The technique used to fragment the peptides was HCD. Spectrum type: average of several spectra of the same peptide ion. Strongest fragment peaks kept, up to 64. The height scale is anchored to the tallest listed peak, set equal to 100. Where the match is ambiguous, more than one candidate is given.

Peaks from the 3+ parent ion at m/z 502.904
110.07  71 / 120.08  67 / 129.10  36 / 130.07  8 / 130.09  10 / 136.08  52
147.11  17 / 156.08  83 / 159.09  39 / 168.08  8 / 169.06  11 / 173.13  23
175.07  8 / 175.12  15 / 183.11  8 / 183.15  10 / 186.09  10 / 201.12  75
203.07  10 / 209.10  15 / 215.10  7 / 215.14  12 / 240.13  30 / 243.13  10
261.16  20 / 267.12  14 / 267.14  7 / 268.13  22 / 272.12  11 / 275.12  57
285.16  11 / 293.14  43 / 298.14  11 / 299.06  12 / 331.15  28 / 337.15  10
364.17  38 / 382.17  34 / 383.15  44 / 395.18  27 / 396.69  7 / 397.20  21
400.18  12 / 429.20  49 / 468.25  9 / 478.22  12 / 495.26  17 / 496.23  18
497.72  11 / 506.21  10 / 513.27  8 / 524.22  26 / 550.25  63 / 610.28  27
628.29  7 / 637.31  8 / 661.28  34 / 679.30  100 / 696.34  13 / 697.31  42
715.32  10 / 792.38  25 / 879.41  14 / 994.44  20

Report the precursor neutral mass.
1505.690 Da, obtained as 3 × (m/z − 1.00728).

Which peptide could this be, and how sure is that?
QGVDLN(deam)SIEWAHH - 0.99

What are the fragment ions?
110.07 -> immonium H, 156.08 -> y1, 159.09 -> immonium W, 168.08 -> b2-H2O, 169.06 -> b2-NH3, 173.13 -> SI-CO internal, 175.07 -> N(deam)S-CO internal, 183.11 -> SI-H2O internal, 186.09 -> b2, 201.12 -> SI internal, 203.07 -> N(deam)S internal, 209.10 -> AH internal, 215.10 -> VD internal, 215.14 -> IE-CO internal, 243.13 -> IE internal, 267.14 -> b3-H2O, 268.13 -> b3-NH3, 272.12 -> GVD internal, 275.12 -> y2-H2O, 285.16 -> b3, 293.14 -> y2, 331.15 -> y5-H2O^2+, 364.17 -> y3, 382.17 -> b4-H2O, 383.15 -> b4-NH3, 395.18 -> WAH internal, 396.69 -> y6^2+, 400.18 -> b4, 495.26 -> b5-H2O, 496.23 -> b5-NH3, 497.72 -> y8^2+, 513.27 -> b5, 524.22 -> EWAH internal, 550.25 -> y4, 610.28 -> b6-H2O, 628.29 -> b6, 661.28 -> y5-H2O, 679.30 -> y5, 697.31 -> b7-H2O, 715.32 -> b7, 792.38 -> y6, 879.41 -> y7, 994.44 -> y8

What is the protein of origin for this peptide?
Cysteine desulfurase IscS (iscS, P0A6B7), residues 392 to 404.

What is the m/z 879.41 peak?
m/z: 879.41 | Ion: y7 | Description: the last 7 residues (SIEWAHH), charge 1+

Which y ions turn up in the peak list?
y1, y2, y3, y4, y5, y6, y7 and y8.

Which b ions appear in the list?
b2, b3, b4, b5, b6 and b7.